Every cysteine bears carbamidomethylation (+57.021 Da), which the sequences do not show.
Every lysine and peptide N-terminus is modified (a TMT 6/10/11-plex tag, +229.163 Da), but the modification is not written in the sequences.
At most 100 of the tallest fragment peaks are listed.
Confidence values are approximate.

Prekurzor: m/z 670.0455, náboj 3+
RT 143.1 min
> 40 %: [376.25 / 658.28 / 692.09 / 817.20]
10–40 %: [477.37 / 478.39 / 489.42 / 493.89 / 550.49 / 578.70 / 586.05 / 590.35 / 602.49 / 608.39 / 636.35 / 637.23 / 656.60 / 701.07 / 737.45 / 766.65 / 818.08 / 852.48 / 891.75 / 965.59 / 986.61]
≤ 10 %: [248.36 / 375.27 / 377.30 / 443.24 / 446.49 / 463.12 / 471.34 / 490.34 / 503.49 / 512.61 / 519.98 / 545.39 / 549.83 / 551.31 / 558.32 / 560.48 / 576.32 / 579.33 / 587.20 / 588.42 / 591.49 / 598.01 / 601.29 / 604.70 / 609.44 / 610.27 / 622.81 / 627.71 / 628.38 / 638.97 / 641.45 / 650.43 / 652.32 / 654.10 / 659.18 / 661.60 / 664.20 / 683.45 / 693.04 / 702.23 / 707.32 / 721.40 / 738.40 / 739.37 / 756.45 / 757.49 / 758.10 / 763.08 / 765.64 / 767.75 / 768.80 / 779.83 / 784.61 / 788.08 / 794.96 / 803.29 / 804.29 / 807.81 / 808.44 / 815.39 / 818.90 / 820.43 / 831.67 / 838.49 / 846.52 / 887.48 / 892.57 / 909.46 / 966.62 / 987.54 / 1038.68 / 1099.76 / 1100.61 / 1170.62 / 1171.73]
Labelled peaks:
376.25 → y1 +K
477.37 → y2 +T
608.39 → y3 +M
737.45 → y4 +E
838.49 → y5 +T
909.46 → y6 +A
641.45 → b4
756.45 → b5 +D
887.48 → b6 +M
986.61 → b7 +V
493.89 → b7 2+
1099.76 → b8 +L
550.49 → b8 2+
1170.62 → b9 +A
586.05 → b9 2+
636.35 → b10 2+ +T
701.07 → b11 2+ +E
766.65 → b12 2+ +M
817.20 → b13 2+ +T
590.35 → y3-H2O
820.43 → y5-H2O
692.09 → b11-H2O 2+
377.30 → y1 M+1
591.49 → y3-H2O M+1
609.44 → y3 M+1
987.54 → b7 M+1
1100.61 → b8 M+1
1171.73 → b9 M+1
Putative peptide: QGIIDMVLATEMTK
Certainty: 99%
Calculated mass: 2007.1150 Da
Error: -0.2 ppm
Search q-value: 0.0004
Source protein: High affinity cAMP-specific and IBMX-insensitive 3',5'-cyclic phosphodiesterase 8A (PDE8A, O60658)
Residues: 659-672
Organism: Homo sapiens
Measured neutral mass: 2007.115 Da

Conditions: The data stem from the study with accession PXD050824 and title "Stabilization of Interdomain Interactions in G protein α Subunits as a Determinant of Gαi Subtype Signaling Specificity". Biological source: Homo sapiens. The peptides result from digestion with trypsin. Spectra were recorded on Orbitrap Fusion using CID fragmentation. Fragment masses are of low resolution, good to about 0.5 m/z.